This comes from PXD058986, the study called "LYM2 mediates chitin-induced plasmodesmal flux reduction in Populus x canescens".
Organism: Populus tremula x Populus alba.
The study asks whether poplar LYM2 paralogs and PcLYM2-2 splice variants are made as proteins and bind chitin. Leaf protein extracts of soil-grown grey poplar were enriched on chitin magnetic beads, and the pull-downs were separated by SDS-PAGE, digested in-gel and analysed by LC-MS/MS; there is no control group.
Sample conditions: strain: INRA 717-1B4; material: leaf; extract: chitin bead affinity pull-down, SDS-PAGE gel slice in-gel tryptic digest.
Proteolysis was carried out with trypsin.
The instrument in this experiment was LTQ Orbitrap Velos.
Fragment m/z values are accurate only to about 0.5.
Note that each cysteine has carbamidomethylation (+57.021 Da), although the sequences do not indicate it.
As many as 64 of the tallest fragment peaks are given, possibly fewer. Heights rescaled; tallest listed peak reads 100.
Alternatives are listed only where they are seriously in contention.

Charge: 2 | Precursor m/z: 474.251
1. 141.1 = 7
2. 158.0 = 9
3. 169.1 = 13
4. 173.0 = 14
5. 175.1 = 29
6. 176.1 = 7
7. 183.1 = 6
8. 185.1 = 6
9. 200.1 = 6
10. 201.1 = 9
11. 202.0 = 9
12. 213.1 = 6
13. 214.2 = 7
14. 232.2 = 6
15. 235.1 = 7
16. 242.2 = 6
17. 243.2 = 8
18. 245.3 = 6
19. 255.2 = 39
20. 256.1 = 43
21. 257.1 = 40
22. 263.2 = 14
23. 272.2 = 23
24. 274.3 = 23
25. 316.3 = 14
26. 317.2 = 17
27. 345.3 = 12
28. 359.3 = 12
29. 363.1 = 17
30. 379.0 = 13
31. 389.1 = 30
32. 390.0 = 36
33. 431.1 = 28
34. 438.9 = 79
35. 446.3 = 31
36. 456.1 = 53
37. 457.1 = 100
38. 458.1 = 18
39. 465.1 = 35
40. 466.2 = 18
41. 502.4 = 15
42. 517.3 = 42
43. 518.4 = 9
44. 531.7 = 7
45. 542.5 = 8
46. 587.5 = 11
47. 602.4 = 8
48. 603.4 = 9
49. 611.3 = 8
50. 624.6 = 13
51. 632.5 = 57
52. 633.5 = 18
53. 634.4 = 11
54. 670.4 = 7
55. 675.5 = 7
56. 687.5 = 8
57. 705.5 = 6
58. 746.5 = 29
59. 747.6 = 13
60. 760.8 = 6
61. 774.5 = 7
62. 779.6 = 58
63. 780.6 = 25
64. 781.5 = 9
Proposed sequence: APFDATAVR - confident
Modified residues: none; Share of listed intensity explained: 45%; Bond coverage: 8 of 8; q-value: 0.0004; Observed mass: 946.487 Da
Assigned peaks:
  175.1 y1
  274.3 y2
  345.3 y3
  446.3 y4
  517.3 y5
  632.5 y6
  779.6 y7
  438.9 y8^2+
  169.1 b2
  316.3 b3
  431.1 b4
  502.4 b5
  603.4 b6
  158.0 y1-17
  256.1 y2-18
  141.1 a2
  465.1 p-18^2+
  518.4 y5 isotope
  633.5 y6 isotope
  780.6 y7 isotope